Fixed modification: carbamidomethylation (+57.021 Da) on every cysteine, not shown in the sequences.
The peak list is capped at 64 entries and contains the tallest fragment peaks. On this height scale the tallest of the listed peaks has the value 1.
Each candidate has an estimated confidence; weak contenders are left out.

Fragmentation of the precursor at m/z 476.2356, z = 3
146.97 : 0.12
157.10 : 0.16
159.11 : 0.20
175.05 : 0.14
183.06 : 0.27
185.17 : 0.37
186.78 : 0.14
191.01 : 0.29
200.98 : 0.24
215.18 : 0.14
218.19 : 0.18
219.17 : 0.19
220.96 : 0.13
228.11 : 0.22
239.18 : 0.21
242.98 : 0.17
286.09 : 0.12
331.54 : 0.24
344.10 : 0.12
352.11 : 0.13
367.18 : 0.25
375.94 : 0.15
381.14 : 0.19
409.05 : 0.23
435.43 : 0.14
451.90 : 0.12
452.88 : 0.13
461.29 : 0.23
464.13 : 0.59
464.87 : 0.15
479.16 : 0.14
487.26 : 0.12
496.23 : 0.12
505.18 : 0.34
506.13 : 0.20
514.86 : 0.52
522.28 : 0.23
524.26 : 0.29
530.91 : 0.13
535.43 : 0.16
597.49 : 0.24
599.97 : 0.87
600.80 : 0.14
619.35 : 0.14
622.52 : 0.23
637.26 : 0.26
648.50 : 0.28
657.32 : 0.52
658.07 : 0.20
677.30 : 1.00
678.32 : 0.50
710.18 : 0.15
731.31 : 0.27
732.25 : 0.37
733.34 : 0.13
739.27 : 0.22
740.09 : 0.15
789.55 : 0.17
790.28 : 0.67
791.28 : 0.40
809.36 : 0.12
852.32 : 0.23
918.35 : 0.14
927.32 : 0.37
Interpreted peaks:
175.05	y1
505.18	y4
677.30	y6
790.28	y7
927.32	y8
464.13	y8^2
514.86	y9^2
599.97	y11^2
657.32	y12^2
286.09	b3
637.26	b6
381.14	b4-18 or y10^3
678.32	y6 M+1
791.28	y7 M+1
Best candidate: IDGITHIGDESNR
Confidence in the match: 99%
Lower-ranked matches: nothing close
Modified residues: none
Formula: C58H95N19O23
Calculated mass: 1425.6848 Da
Precursor error: +0.1 ppm
Matched intensity: 41%
Cleavages seen: 9 of 12
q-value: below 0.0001
Protein: DNA gyrase subunit A (gyrA, D6GSU6)
Organism: Filifactor alocis
Measured neutral mass: 1425.685 Da

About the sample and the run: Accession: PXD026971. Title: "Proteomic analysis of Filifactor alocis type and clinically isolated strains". Organism: Filifactor alocis. The sample: material: cells; medium: fastidious anaerobe agar; time: 3 days; extract: tryptic digest (PreOmics iST). Proteins were subjected to digestion with trypsin. Spectra from Orbitrap Fusion, fragmentation method HCD. Fragment tolerance: 0.5 m/z.